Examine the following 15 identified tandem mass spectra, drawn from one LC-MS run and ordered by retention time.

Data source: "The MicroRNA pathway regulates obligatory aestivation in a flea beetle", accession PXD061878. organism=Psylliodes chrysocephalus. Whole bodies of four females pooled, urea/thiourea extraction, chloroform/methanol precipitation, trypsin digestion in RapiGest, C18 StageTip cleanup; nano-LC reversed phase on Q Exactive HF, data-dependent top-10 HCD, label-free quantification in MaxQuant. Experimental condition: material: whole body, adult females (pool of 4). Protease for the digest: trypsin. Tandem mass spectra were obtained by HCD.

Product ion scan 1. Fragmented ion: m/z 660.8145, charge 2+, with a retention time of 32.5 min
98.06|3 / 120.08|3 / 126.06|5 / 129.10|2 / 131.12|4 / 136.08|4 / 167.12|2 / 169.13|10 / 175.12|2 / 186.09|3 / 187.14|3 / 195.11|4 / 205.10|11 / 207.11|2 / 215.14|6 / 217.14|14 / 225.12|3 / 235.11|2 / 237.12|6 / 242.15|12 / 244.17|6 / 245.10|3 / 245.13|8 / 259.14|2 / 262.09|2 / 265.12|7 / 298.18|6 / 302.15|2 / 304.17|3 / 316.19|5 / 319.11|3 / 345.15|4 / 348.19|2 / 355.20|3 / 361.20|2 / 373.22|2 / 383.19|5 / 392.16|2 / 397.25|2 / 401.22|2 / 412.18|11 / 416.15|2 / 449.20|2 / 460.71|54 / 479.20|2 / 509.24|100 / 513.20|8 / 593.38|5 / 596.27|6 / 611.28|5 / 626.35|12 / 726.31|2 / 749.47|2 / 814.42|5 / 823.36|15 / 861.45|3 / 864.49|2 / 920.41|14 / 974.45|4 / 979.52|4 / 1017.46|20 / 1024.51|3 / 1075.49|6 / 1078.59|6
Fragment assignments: y9 2+ (509.24), y8 2+ (460.71), y9 (1017.46), y7 (823.36), y8 (920.41), y7 2+ (412.18), b2 (205.10), y5 (611.28), int PP (195.11), immonium Y (136.08), immonium F (120.08), b3 (304.17), b4 (401.22), y1 (175.12), y6 (726.31), int PP-CO (167.12)
Sequences that fit:
* FGVPPPDESYGR | confident
Molecular formula: C60H85N15O19 | Intensity explained: 54%

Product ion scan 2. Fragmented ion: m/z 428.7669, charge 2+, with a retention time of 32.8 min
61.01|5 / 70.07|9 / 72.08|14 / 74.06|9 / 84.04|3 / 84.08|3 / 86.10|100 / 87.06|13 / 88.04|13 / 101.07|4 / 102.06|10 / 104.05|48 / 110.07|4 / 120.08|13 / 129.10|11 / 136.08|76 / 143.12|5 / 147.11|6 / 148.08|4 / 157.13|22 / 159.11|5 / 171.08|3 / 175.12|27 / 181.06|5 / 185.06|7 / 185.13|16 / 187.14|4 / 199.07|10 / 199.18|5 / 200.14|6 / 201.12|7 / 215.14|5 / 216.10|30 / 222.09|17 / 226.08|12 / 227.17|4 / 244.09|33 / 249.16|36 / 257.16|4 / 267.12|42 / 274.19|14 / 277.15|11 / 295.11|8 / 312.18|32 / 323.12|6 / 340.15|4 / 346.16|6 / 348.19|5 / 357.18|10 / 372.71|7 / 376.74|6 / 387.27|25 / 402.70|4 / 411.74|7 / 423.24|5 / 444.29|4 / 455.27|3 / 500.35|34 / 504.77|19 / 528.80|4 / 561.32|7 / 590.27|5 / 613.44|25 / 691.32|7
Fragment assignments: immonium L/I (86.10), y4 (500.35), b2 (244.09), a2 (216.10), y1 (175.12), y3 (387.27), y5 (613.44), y2 (274.19), immonium V (72.08), a1 (87.06), b2-H2O (226.08), immonium E (102.06), b3 (357.18), b3-NH3 (340.15), y2-NH3 (257.16), immonium E-H2O (84.04)
Sequences that fit:
* NELLIVR | confident
Molecular formula: C38H69N11O11 | Intensity explained: 39%

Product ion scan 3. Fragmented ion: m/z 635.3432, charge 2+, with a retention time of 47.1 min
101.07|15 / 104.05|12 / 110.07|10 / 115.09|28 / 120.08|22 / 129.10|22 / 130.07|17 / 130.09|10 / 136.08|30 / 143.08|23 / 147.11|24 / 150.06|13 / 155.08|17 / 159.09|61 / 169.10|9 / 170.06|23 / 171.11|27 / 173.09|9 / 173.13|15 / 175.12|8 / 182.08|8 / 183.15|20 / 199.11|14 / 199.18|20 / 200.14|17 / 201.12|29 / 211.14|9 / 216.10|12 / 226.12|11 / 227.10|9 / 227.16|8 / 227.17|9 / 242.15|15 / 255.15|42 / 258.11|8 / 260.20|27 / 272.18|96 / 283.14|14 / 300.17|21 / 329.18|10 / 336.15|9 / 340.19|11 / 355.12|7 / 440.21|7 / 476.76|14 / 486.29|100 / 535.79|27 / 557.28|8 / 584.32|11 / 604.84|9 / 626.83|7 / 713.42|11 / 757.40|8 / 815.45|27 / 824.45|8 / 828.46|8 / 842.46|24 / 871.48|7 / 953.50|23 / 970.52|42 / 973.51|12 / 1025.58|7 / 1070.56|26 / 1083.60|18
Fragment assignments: y4 (486.29), a2 (272.18), immonium W (159.09), y8 (970.52), y2 (260.20), y1 (147.11), y7 (842.46), y8-NH3 (953.50), y1-H2O (129.10), b2 (300.17), y9 (1083.60), immonium Q (101.07), y8-H2O 2+ (476.76), int IPE (340.19), y6 (713.42), y1-NH3 (130.09), y7-H2O (824.45), prec-NH3 2+ (626.83)
Sequences that fit:
* WLQENIPEIK | confident
Molecular formula: C59H92N14O17 | Intensity explained: 44%

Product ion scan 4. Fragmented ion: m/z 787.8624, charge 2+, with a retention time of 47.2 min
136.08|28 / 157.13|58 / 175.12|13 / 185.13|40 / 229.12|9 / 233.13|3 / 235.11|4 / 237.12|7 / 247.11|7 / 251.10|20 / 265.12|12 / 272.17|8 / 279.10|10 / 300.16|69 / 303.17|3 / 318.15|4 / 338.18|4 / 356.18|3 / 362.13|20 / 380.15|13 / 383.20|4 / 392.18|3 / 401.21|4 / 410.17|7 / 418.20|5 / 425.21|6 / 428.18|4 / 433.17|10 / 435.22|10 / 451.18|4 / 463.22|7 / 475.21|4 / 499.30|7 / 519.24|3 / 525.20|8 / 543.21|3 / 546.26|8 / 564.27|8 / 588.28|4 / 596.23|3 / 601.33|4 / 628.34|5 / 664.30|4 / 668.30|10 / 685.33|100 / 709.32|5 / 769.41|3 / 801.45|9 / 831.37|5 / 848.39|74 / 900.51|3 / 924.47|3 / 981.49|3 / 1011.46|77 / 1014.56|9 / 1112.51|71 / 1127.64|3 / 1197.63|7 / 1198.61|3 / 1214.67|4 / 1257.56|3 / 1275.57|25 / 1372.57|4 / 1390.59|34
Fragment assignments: y5 (685.33), y7 (1011.46), y6 (848.39), y8 (1112.51), b3 (300.16), a2 (157.13), b2 (185.13), y10 (1390.59), immonium Y (136.08), y9 (1275.57), int DYT-H2O (362.13), int YS (251.10), y1 (175.12), int DYT (380.15), int YT (265.12), a4 (435.22), int DY (279.10), y5-NH3 (668.30), int LD (229.12), b5-H2O (546.26), b5 (564.27), b4 (463.22), int YT-H2O (247.11), int YT-CO (237.12), int YTY-H2O (410.17), y3 (425.21), b6-H2O (709.32), y6-NH3 (831.37), y4 (588.28), y10-H2O (1372.57), int YTY (428.18), y2 (338.18), int LDY (392.18), y9-H2O (1257.56), int DYTY (543.21)
Sequences that fit:
* ALDYTYYPYSYR | confident
Molecular formula: C76H99N15O22 | Intensity explained: 85%

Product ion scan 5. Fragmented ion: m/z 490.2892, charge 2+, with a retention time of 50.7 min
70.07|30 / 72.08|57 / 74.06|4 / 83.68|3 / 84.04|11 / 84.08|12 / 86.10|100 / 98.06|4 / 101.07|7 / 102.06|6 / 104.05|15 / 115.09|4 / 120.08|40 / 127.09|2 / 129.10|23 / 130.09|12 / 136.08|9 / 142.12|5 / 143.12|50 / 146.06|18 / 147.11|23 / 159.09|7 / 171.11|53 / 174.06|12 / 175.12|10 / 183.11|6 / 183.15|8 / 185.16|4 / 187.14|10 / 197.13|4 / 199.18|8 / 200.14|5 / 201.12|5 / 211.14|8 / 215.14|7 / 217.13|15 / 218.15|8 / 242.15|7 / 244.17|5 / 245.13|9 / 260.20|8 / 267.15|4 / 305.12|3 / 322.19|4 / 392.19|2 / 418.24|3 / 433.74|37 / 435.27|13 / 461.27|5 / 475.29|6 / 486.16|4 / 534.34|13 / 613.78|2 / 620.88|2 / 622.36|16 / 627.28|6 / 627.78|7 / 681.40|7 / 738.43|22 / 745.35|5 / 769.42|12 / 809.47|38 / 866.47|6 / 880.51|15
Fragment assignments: immonium L/I (86.10), immonium V (72.08), b2 (171.11), a2 (143.12), immonium F (120.08), y7 (809.47), y6 (738.43), y8 (880.51), y4 (534.34), y3 (435.27), y1 (175.12), b3 (242.15), y5 (681.40), y2 (322.19), y3-NH3 (418.24)
Sequences that fit:
* VAAGFVIFR | confident
Molecular formula: C48H74N12O10 | Intensity explained: 50%

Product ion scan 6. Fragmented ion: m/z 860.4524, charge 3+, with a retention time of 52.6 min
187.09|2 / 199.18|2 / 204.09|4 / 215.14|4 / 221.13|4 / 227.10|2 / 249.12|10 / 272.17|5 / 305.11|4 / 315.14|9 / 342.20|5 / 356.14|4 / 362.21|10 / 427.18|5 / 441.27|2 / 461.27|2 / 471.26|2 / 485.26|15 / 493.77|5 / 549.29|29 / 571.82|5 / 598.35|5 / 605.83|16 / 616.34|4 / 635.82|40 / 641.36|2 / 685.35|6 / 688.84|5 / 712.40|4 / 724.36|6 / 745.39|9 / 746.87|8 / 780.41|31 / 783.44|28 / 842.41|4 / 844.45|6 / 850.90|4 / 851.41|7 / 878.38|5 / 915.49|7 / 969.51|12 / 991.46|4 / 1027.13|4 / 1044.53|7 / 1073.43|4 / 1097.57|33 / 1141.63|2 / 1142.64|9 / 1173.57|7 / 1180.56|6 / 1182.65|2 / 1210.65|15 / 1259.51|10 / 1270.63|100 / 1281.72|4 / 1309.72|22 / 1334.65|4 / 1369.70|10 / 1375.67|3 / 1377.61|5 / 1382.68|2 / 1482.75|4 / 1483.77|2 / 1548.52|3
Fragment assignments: y11 (1270.63), y11 2+ (635.82), b9 (1097.57), b9 2+ (549.29), b7 (783.44), b11 (1309.72), b10 2+ (605.83), b10 (1210.65), b8 2+ (485.26), b8 (969.51), y12 (1369.70), int WQ (315.14), y6 (745.39), y8 (915.49), y9 (1044.53), y10 (1173.57), y7 (844.45), y12 2+ (685.35), y2 (272.17), int PEEA (427.18), y5 (616.34), a11 (1281.72), b6 (712.40), int PEE (356.14), b5 (641.36), int PE (227.10)
Sequences that fit:
* IRELEAAWQIVPEEAVEESKPR | confident
Molecular formula: C114H183N31O37 | Intensity explained: 67%

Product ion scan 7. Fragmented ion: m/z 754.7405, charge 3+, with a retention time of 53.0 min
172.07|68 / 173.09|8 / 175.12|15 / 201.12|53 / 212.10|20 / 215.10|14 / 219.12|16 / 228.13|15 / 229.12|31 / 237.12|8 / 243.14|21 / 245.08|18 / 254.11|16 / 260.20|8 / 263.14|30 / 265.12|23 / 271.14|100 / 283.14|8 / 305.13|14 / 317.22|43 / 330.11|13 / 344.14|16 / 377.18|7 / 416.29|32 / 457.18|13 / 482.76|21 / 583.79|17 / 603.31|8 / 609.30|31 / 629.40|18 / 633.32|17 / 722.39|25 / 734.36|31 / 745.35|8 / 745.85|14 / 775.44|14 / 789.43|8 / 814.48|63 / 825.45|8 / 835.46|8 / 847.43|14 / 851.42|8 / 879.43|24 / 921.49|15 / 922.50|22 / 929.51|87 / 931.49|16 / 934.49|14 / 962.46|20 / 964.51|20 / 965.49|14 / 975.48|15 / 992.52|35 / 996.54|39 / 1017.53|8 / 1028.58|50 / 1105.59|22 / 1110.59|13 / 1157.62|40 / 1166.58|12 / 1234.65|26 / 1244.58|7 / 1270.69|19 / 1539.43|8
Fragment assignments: b3 (271.14), y9 (929.51), b2 (172.07), y8 (814.48), int EV-CO (201.12), y10 (1028.58), y3 (317.22), y11 (1157.62), y18 2+ (996.54), b9 (992.52), y4 (416.29), int EV (229.12), b7-NH3 (734.36), b11 (1234.65), b8 (879.43), b10 (1105.59), b18-H2O 2+ (964.51), y12 (1270.69), y6 (629.40), y17-NH3 2+ (931.49), b3-NH3 (254.11), int EVD (344.14), b9-NH3 (975.48), int VD (215.10), y2 (260.20)
Sequences that fit:
* NGVLTEHQLLEVDGQNVVGLK | confident
Molecular formula: C98H164N28O33 | Intensity explained: 61%

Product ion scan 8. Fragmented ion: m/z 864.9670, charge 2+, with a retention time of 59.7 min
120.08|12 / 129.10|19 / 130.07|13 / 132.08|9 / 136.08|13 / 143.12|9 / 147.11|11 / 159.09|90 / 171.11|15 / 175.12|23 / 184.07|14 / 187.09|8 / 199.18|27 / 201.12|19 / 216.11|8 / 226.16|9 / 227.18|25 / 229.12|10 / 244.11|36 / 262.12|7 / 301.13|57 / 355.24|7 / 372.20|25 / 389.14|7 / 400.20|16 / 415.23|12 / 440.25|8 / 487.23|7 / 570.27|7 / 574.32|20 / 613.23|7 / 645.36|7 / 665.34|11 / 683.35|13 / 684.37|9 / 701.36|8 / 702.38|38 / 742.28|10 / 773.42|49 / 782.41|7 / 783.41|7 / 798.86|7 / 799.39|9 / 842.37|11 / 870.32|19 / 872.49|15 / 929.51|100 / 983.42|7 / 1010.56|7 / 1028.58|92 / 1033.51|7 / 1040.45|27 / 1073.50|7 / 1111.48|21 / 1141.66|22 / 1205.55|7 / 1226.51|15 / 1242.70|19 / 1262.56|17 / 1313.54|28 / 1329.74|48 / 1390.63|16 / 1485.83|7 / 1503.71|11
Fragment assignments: y10 (929.51), y11 (1028.58), immonium W (159.09), b3 (301.13), y8 (773.42), y14 (1329.74), y7 (702.38), b2 (244.11), a4 (372.20), y12 (1141.66), y5 (574.32), y1-H2O (129.10), y13 (1242.70), b4 (400.20), y9 (872.49), int VA (171.11), b7-H2O (683.35), y1 (147.11), y7-H2O (684.37), int VA-CO (143.12), a2 (216.11), b7 (701.36), y6 (645.36), b6-H2O (570.27), b5 (487.23), y11-H2O (1010.56), y16 (1485.83)
Sequences that fit:
* GWGVSTIVGVAGAGQEIK | confident
Molecular formula: C77H125N21O24 | Intensity explained: 61%

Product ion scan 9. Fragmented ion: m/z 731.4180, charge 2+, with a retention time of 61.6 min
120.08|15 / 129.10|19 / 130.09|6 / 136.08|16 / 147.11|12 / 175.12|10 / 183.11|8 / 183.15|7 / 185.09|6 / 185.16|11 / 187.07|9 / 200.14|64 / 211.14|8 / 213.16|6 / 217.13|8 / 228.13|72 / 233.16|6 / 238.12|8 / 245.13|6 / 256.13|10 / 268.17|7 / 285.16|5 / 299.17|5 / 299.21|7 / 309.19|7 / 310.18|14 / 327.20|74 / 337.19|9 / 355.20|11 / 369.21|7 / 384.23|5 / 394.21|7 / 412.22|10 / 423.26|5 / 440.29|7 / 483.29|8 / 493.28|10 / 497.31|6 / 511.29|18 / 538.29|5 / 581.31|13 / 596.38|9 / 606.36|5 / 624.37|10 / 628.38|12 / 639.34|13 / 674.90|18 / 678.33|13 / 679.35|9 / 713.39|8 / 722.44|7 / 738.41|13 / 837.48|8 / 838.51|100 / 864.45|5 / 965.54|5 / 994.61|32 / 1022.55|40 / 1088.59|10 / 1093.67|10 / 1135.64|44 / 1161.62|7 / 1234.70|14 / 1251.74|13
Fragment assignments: b3 (327.20), b2 (228.13), a2 (200.14), y10 (1135.64), y9 (1022.55), y1-H2O (129.10), immonium Y (136.08), y2 (310.18), y11 (1234.70), y5 (639.34), y6 (738.41), y1 (147.11), int LV-CO (185.16), y7 (837.48), a3 (299.21), b4 (440.29), b3-H2O (309.19), int LV (213.16), y1-NH3 (130.09), b5 (497.31), int GQVV (384.23), int GQV (285.16), y3 (423.26), y4 (538.29), y8 (965.54), int IGQ (299.17)
Sequences that fit:
* NLVIGQVVTDIYK | confident
Molecular formula: C67H112N16O20 | Intensity explained: 51%
Likely also present: IPGTVGVPLPGVSIR, charge 2, m/z 731.44; its peaks: y1 (175.12), b2 (211.14), b3 (268.17), b4 (369.21), b7 (624.37), y6 (628.38), y8 (838.51), y10 (994.61), y11 (1093.67), y13 (1251.74)

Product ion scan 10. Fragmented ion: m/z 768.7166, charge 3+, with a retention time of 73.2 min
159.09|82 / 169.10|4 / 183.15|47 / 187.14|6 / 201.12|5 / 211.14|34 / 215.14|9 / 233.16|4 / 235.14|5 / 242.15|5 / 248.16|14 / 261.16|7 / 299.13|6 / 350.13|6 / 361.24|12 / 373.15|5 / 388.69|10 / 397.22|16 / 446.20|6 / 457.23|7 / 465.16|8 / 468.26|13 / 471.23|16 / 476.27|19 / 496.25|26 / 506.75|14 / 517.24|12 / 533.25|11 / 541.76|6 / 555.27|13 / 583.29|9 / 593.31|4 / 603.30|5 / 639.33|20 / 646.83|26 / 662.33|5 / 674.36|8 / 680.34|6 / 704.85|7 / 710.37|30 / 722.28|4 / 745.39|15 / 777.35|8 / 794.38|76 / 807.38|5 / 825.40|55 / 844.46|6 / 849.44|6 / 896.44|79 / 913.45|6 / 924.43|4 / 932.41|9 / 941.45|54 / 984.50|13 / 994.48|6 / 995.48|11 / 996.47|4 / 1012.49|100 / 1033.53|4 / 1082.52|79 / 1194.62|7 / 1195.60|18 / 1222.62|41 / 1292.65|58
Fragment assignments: b9 (1012.49), immonium W (159.09), y8 (896.44), y9 (1082.52), b7 (794.38), y11 (1292.65), y7 (825.40), b8 (941.45), int PL-CO (183.15), b11 (1222.62), int PL (211.14), y6 (710.37), b4 (496.25), y11 2+ (646.83), y5 (639.33), y4 (476.27), y10 (1195.60), b8 2+ (471.23), int PLW (397.22), y2 (248.16), b9 2+ (506.75), a4 (468.26), b10 2+ (555.27), a9 (984.50), y3 (361.24), int PSNFA (517.24), y9-NH3 2+ (533.25), b7-H2O 2+ (388.69), int PLWAD (583.29), int LT (215.14), int DAYD (465.16), b12 2+ (704.85), a11 (1194.62), int PSNF (446.20), y9 2+ (541.76), int DAY (350.13), b9-H2O (994.48), b6 (680.34), a8 (913.45), int PSN (299.13), int LT-CO (187.14), b6-H2O (662.33), b11-NH3 2+ (603.30), int WAD (373.15), b2-NH3 (169.10), b8-NH3 (924.43), b5 (593.31)
Sequences that fit:
* KGFYPSNFAPLWADAYDLTK | confident
Molecular formula: C111H154N24O30 | Intensity explained: 91%

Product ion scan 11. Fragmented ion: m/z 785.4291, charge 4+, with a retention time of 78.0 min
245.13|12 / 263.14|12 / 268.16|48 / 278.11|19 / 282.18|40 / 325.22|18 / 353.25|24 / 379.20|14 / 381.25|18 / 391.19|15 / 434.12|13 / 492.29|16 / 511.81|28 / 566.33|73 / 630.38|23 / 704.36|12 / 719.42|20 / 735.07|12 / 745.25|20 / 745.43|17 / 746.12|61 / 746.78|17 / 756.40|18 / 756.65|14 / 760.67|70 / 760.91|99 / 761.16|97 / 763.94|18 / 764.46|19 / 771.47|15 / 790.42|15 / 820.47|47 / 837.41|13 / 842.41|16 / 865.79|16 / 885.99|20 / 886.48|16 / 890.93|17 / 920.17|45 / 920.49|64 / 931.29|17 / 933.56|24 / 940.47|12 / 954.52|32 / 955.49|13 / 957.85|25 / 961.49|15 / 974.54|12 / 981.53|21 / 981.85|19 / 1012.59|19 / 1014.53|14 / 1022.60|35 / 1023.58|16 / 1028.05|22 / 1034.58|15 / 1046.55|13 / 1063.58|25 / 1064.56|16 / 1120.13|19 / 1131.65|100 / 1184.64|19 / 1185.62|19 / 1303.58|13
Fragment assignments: y10 (1131.65), y27 4+ isotope (760.91), y27 4+ 2nd isotope (761.16), y10 2+ (566.33), y27 4+ (760.67), b3 (268.16), y7 (820.47), y24 3+ (920.17), int PAI (282.18), y17 2+ (954.52), y25 3+ (957.85), y19 2+ (1063.58), a4 (353.25), y8 (933.56), y11 2+ (630.38), y18 2+ (1028.05), y26 3+ (981.53), y16 2+ (885.99), y6 (719.42), y21 2+ (1184.64), y20 2+ (1120.13), int PVK (325.22), b4 (381.25), b16 2+ (890.93), y23 3+ (865.79), y4 (492.29), b15 2+ (842.41), y3 (379.20), b17 2+ (940.47)
Sequences that fit:
* VPAIYNIELAFHEDAPVKPTITNLLFGR | confident
Molecular formula: C147H228N36O40 | Intensity explained: 61%

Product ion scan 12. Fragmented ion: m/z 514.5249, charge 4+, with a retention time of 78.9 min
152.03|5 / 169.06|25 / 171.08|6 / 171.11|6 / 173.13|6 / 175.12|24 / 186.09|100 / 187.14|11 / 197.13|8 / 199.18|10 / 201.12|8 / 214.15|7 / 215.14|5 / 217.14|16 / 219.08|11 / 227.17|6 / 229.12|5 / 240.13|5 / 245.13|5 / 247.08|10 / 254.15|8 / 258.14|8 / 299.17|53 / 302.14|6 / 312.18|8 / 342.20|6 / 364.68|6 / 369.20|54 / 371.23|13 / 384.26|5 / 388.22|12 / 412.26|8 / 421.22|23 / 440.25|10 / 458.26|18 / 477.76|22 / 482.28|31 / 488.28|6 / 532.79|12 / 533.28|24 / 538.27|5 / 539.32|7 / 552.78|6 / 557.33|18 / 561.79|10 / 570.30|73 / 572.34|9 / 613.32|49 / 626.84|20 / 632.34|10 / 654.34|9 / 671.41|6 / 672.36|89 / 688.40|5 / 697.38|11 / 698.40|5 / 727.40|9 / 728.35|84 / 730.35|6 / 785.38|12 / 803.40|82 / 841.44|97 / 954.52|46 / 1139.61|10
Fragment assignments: int GQ (186.09), y7 (841.44), b6 (672.36), y6 (728.35), b7 (803.40), y10 2+ (570.30), y3 (369.20), int IGQ (299.17), y5 (613.32), y8 (954.52), y4 (482.28), y14 3+ (533.28), y1 (175.12), y7 2+ (421.22), y8 2+ (477.76), y11 2+ (626.84), b5 (557.33), b4 (458.26), int MI-CO (217.14), b3 (371.23), b7-H2O (785.38), y9-H2O 2+ (532.79), int DM-CO (219.08), int DM (247.08), y10 (1139.61), int IL-CO (199.18), b4-H2O (440.25), y10-NH3 2+ (561.79), b6-H2O (654.34), b2 (258.14), y2 (312.18), int IS (201.12), int IGQI (412.26), b5-H2O (539.32), int SVD (302.14), int IL (227.17), int IG (171.11), int ILD (342.20), y6 2+ (364.68), int IS-CO (173.13), int MI (245.13), int LD (229.12), b2-H2O (240.13)
Sequences that fit:
* KEISVDMIGQILDMLGHR | confident
Molecular formula: C88H151N25O27S2 | Intensity explained: 87%

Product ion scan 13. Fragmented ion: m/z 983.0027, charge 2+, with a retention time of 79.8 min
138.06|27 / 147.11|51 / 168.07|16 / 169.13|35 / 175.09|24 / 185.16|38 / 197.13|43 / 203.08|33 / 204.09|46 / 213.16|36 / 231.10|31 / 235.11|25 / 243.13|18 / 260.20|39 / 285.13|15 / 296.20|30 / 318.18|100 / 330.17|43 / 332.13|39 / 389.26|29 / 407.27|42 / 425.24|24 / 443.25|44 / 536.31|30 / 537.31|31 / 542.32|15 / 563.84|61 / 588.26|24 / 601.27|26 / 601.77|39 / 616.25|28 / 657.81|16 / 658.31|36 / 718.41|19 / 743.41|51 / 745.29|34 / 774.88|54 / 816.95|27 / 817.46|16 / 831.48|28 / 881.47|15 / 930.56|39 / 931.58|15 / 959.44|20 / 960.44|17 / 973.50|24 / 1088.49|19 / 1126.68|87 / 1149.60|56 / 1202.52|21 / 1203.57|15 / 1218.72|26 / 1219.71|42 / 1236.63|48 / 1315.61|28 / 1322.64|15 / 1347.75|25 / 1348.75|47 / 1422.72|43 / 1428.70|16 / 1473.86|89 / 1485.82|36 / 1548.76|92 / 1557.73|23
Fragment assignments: b3 (318.18), y11 (1548.76), y11 2+ (774.88), y1 (147.11)
Sequences that fit:
* LGFVPEEWFQFFYKK | probable
Molecular formula: C101H133N19O22 | Intensity explained: 13%

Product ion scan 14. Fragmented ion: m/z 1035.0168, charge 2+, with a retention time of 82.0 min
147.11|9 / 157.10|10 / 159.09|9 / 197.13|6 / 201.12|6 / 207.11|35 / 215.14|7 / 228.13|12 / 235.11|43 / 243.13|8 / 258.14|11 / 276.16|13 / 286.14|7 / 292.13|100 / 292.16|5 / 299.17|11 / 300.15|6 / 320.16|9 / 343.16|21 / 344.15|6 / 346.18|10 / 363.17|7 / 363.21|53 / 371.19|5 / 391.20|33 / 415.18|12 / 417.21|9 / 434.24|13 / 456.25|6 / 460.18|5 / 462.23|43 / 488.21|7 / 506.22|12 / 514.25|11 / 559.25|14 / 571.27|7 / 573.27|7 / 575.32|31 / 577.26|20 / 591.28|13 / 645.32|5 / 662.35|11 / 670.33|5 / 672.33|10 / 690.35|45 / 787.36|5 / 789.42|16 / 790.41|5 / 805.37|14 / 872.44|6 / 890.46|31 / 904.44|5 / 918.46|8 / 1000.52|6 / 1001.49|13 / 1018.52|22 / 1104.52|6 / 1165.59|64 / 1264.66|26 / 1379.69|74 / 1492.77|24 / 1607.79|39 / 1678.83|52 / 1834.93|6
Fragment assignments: b3 (292.13), b13 (1379.69), y9 (1165.59), a4 (363.21), y14 (1678.83), b7 (690.35), b2 (235.11), b5 (462.23), b15 (1607.79), a2 (207.11), b4 (391.20), y4 (575.32), y7 (890.46), y10 (1264.66), y12 (1492.77), y8 (1018.52), int GVAD (343.16), b6 (577.26), y6 (789.42), b8 (805.37), b6-H2O (559.25), y8-NH3 (1001.49), a5 (434.24), y2 (276.16), int GVA (228.13), int ADID (415.18), y2-H2O (258.14), a7 (662.35), int GV (157.10), b7-H2O (672.33), int YGV (320.16), immonium W (159.09), y1 (147.11), int VAD (286.14), int TV (201.12), int DID (344.15), y16 (1834.93), int ADI (300.15), y8-H2O (1000.52), b8-H2O (787.36), b9 (904.44)
Sequences that fit:
* AYGVADIDVFQTVDLWEK | confident
Molecular formula: C96H141N21O30 | Intensity explained: 85%

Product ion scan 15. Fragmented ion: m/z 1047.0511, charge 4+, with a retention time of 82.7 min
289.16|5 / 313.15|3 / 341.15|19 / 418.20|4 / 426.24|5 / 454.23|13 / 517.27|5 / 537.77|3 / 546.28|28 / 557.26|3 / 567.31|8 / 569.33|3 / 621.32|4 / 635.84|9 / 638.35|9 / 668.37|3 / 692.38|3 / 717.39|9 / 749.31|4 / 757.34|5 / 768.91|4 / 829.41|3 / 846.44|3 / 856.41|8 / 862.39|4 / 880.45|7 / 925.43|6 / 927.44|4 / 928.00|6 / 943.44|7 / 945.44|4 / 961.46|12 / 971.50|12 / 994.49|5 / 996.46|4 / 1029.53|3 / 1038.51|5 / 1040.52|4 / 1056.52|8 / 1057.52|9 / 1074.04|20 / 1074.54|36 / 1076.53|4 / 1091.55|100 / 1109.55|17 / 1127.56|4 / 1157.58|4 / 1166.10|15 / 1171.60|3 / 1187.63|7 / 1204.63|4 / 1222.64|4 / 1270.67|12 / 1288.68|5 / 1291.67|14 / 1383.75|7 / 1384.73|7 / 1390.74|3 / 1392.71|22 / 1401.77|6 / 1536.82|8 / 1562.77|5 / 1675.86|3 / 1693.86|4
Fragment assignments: y9 (1091.55), b9 (1074.54), y9 2+ (546.28), y25 2+ (1392.71), y19 2+ (1074.04), int PEN (341.15), y20 2+ (1109.55), y21 2+ (1166.10), y11 (1291.67), int LPEN (454.23), b11-H2O (1270.67), b8 (961.46), b9-NH3 (1057.52), int PENILA (638.35), y6 (717.39), int PENIL (567.31), b12-H2O (1383.75), b12-NH3 (1384.73), b10 (1187.63), y7 (880.45), b12 (1401.77), b11 (1288.68), y8 (994.49), y2 (289.16), y4 (517.27), y22 2+ (1222.64), y10 (1204.63), y3 (418.20), y21-NH3 2+ (1157.58), y12 (1390.74), b7 (846.44), b5 (569.33), b7-NH3 (829.41)
Sequences that fit:
* LVINENYDIITLPENILAPTDDKEAVSIPNYSLVENR | confident
Molecular formula: C186H298N46O63 | Intensity explained: 73%